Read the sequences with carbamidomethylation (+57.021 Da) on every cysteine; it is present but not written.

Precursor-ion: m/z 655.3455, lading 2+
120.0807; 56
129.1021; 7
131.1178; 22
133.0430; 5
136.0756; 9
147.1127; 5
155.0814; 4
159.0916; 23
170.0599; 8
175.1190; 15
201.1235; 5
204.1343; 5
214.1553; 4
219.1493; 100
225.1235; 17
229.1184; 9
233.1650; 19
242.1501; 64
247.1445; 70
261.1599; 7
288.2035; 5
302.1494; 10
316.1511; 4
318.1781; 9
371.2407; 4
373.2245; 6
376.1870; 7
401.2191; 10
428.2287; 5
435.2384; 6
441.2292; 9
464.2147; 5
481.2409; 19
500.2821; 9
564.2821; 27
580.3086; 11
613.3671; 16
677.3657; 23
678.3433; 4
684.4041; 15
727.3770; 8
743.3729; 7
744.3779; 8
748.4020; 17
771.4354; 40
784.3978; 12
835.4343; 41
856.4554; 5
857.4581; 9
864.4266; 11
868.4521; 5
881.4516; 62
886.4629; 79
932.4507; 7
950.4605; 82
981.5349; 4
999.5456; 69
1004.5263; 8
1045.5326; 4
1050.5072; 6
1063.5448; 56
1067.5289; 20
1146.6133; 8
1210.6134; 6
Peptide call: VFIDSAIEM(ox)LR 99%
Mods: oxidation on M9; Formula: C58H96N14O18S; Calculated monoisotopic mass: 1308.6748 Da; Matched intensity: 66%; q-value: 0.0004; Neutral mass: 1308.676 Da; Order not fixed by the main ion series: none
Peak assignments: {"120.0807": "imm. F", "175.1190": "y1+", "201.1235": "internal-ID-CO", "219.1493": "a2+", "229.1184": "internal-ID", "233.1650": "internal-FI-CO", "247.1445": "b2+", "261.1599": "internal-FI", "288.2035": "y2+", "316.1511": "internal-IDS", "371.2407": "y3-CH4SO+", "376.1870": "internal-FID", "435.2384": "y3+", "500.2821": "y4-CH4SO+", "564.2821": "y4+", "613.3671": "y5-CH4SO+", "677.3657": "y5+", "684.4041": "y6-CH4SO+", "748.4020": "y6+", "771.4354": "y7-CH4SO+", "835.4343": "y7+", "886.4629": "y8-CH4SO+", "932.4507": "y8-H2O+", "950.4605": "y8+", "999.5456": "y9-CH4SO+", "1045.5326": "y9-H2O+", "1063.5448": "y9+", "1146.6133": "y10-CH4SO+", "1210.6134": "y10+"}

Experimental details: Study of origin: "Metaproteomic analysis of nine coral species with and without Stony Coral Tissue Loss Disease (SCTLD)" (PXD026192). Experimental condition: organism: Meandrina meandrites; material: coral nubbin (tissue with skeleton). Proteins were cut into peptides with trypsin. The peptides were measured on Orbitrap Fusion Lumos.